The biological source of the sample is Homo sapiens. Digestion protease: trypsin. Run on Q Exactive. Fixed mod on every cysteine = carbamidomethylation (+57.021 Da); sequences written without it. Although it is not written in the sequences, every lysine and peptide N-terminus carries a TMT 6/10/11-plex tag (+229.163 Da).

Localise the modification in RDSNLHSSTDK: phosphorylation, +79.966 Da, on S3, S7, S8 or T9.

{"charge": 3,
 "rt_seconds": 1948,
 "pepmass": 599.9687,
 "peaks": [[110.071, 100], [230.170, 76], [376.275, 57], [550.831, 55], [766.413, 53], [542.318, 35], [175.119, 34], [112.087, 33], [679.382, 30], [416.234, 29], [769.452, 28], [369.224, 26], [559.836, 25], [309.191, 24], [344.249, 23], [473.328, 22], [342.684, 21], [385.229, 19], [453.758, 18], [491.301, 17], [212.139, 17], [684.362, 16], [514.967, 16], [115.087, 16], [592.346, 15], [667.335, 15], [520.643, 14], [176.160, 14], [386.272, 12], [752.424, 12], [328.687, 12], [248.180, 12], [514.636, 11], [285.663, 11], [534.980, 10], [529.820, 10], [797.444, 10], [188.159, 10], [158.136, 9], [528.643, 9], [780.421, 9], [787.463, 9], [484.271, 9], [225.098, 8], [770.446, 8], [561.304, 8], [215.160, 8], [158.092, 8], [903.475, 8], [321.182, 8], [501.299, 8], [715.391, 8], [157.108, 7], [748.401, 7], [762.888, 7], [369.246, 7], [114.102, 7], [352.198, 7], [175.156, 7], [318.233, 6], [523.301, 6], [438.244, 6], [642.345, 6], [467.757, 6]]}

The peptide is RDS(+79.97)NLHSSTDK, with the modification on S3. Putting the modification on S3 matches y5 at 766.413 and y6 at 903.475; putting it on S7 does not. The ion evidence from y4 at 679.382, y5 at 766.413 and y6 at 903.475 matches a modified S3 and not a modification on S8. y3 at 592.346, y4 at 679.382 and y5 at 766.413 can be explained by S3 but not by T9.

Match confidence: almost certain, 99%
Labelled peaks: 376.275 y1, 491.301 y2, 592.346 y3, 679.382 y4, 766.413 y5, 903.475 y6, 386.272 b1, 501.299 b2, 748.401 y5-18, 484.271 b2-17, 285.663 b3-98^2, 684.362 b4-98, 342.684 b4-98^2, 797.444 b5-98, 467.757 b6-98^2, 110.071 imm H, 112.087 imm R-17, 230.170 intact tag